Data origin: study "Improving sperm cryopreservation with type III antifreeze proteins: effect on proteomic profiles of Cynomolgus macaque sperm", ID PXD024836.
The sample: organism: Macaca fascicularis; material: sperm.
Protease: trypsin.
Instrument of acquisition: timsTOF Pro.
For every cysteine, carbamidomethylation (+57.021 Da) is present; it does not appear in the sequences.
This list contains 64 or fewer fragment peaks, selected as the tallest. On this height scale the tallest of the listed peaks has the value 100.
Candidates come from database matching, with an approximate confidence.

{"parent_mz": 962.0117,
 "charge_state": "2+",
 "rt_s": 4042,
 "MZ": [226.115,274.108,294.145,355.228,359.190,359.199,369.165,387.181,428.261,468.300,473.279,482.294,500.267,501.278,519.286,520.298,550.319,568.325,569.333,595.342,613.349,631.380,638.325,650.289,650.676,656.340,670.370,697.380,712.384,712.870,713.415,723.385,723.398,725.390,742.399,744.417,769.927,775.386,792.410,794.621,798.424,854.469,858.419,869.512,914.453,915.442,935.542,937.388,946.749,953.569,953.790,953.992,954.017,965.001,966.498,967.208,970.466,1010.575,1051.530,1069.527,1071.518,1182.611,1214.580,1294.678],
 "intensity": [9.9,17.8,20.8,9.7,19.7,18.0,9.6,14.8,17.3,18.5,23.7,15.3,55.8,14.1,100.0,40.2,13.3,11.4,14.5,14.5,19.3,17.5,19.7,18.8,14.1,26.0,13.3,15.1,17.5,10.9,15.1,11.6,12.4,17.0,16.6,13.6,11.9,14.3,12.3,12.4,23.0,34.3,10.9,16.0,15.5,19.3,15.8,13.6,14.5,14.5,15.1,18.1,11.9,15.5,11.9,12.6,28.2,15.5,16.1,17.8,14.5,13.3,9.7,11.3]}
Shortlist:
* SEGLILQLVGDAAHPQFK	99%
Monoisotopic mass: 1922.0262 Da
Precursor mass error: -9.0 ppm
Measured neutral mass: 1922.009 Da
Peptide ends: one end was not made by the enzyme
Residues whose order the peaks leave open: S1-G3, P15-K18
Interpreted peaks: 519.286 y_4+; 656.340 y_5+; 798.424 y_7+; 970.466 y_9+; 1069.527 y_10+; 1182.611 y_11+; 712.384 y_13++; 274.108 b_3+; 387.181 b_4+; 500.267 b_5+; 613.349 b_6+; 953.569 b_9+; 1010.575 b_10+; 501.278 y_4-H2O+; 1051.530 y_10-H2O+; 595.342 b_6-H2O+; 723.398 b_7-H2O+; 935.542 b_9-H2O+; 742.399 b_15-H2O++; 359.190 a_4+; 355.228 internal ILQ